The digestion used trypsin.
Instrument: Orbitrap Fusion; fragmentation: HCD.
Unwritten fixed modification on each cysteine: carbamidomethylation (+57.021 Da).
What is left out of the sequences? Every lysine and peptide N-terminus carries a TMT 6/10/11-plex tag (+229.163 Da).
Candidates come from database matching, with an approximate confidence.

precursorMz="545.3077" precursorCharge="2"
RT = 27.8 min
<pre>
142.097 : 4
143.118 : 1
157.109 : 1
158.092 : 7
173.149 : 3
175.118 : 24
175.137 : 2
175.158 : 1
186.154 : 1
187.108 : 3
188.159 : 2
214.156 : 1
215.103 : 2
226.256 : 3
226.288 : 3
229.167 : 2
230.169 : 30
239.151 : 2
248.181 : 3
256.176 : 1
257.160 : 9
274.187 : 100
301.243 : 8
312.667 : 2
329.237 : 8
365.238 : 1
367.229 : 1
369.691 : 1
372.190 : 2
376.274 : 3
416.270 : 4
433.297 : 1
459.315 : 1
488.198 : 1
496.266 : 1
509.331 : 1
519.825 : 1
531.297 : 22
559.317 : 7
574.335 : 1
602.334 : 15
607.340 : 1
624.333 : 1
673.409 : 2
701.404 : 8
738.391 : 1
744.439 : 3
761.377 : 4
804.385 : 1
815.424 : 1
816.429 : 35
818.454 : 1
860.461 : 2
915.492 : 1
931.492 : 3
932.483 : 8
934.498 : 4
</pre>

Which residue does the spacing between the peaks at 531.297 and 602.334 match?
The two peaks differ by 71.037; this matches alanine (A), residue mass 71.037.

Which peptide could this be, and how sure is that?
VSDAVDVR
Chance of being right: 0.99

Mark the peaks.
274.187 = y2, 816.429 = b6, 230.169 = intact tag, 175.118 = y1, 531.297 = b3, 602.334 = b4, 257.160 = y2-NH3, 701.404 = b5, 329.237 = b1, 301.243 = a1, 559.317 = y5, 158.092 = y1-NH3, 761.377 = y7, 416.270 = b2, 187.108 = VD-CO internal, 673.409 = a5, 372.190 = y3-NH3, 215.103 = VD internal, 574.335 = a4, 915.492 = b7, 157.109 = y1-H2O, 256.176 = y2-H2O